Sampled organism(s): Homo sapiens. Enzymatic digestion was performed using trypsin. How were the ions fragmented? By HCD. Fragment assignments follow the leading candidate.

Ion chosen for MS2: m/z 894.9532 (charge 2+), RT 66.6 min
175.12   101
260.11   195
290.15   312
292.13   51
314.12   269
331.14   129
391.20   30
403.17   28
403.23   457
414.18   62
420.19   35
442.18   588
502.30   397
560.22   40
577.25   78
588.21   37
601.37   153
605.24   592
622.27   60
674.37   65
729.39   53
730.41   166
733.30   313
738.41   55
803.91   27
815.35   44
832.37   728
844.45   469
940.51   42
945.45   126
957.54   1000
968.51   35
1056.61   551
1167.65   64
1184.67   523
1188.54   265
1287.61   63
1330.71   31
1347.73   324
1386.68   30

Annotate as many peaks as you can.
175.12 = y1 | 290.15 = y2 | 403.23 = y3 | 502.30 = y4 | 601.37 = y5 | 730.41 = y6 | 844.45 = y7 | 957.54 = y8 | 1056.61 = y9 | 1184.67 = y10 | 1347.73 = y11 | 674.37 = y11 2+ | 314.12 = b3 | 442.18 = b4 | 605.24 = b5 | 733.30 = b6 | 832.37 = b7 | 945.45 = b8 | 1188.54 = b10 | 1287.61 = b11 | 1386.68 = b12 | 940.51 = y8-NH3 | 1167.65 = y10-NH3 | 1330.71 = y11-NH3 | 729.39 = y12-H2O 2+ | 588.21 = b5-NH3 | 815.35 = b7-NH3 | 414.18 = a4 | 577.25 = a5 | 260.11 = internal MQ | 292.13 = internal QY | 331.14 = internal AMQ | 391.20 = internal YQV | 420.19 = internal QYQ

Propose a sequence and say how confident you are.
[Gln->pyro-Glu]-QAMQYQVLNEVVIDR (99%)

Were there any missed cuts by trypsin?
There are none.